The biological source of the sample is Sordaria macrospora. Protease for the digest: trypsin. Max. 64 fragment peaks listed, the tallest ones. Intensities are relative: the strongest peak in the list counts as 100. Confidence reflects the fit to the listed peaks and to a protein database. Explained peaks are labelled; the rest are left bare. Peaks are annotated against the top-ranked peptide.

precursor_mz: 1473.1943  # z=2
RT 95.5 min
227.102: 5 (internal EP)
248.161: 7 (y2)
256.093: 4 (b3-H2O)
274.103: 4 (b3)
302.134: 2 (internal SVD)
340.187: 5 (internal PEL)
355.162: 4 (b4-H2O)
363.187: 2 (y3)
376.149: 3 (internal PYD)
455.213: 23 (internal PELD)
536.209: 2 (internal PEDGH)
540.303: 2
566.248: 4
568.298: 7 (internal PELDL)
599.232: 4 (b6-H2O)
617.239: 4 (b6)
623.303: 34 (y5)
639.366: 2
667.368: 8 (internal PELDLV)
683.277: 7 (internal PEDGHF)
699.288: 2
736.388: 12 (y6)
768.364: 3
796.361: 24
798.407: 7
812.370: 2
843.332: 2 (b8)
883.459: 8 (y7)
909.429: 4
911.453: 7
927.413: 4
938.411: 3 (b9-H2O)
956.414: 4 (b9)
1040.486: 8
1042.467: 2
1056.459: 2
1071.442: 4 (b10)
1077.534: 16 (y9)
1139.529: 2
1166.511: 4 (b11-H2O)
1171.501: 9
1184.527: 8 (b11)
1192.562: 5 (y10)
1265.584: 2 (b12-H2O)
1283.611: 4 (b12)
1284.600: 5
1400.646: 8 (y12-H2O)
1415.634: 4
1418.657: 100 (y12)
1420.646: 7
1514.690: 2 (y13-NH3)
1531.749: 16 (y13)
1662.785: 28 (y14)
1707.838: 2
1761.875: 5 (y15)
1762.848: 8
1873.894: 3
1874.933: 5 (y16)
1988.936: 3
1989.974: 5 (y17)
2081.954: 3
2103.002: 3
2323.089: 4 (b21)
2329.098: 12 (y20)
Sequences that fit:
1) DASVDEPELDLVMIPEDGHFLPYDTK	99%
Bonds covered: 16 of 25
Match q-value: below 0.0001
Protein: Pru domain-containing protein (SMACR_05728, A0A8S8ZEJ6)
Residues: 51-76
Precursor neutral mass: 2944.374 Da